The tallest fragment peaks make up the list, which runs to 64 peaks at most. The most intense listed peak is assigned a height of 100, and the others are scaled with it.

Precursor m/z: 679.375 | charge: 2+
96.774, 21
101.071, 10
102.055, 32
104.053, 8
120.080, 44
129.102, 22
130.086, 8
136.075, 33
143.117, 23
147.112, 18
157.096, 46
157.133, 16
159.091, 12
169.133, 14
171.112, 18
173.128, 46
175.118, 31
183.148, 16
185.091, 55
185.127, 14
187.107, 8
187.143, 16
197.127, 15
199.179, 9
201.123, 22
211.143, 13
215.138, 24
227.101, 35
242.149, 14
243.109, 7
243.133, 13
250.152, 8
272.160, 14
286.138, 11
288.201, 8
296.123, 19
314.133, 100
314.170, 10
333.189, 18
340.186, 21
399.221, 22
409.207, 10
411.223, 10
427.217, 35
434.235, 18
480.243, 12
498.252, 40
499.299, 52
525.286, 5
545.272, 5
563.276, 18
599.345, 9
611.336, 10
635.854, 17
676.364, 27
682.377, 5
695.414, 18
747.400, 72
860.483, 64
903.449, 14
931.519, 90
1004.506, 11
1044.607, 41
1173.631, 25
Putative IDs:
#1 SPELAIALETWK (prob. 99%)
Modifications: none | Molecular formula: C63H100N14O19 | Intensity explained: 66% | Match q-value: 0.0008 | Termini: one end was not made by the enzyme
Identified fragments: y1 (147.112) | y2 (333.189) | y3 (434.235) | y4 (563.276) | y5 (676.364) | y6 (747.400) | y7 (860.483) | y8 (931.519) | y9 (1044.607) | y10 (1173.631) | y11^2+ (635.854) | b2 (185.091) | b3 (314.133) | b4 (427.217) | b5 (498.252) | b6 (611.336) | b7 (682.377) | y1-H2O (129.102) | y1-NH3 (130.086) | y4-H2O (545.272) | b3-H2O (296.123) | b4-H2O (409.207) | b5-H2O (480.243) | a2 (157.096) | a3 (286.138) | a4 (399.221) | internal LA-CO (157.133) | internal LA (185.127) | internal EL-CO (215.138) | internal PE (227.101) | internal EL (243.133) | internal ELA (314.170) | internal PEL (340.186) | internal PELA (411.223) | imm E (102.055) | imm W (159.091)

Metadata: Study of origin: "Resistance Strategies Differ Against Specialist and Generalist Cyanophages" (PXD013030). Recorded for this sample: organism: Synechococcus; treatment: cyanophage infection. The proteins were cleaved with trypsin. The fragmentation method was HCD, and the measurements were made on Q Exactive.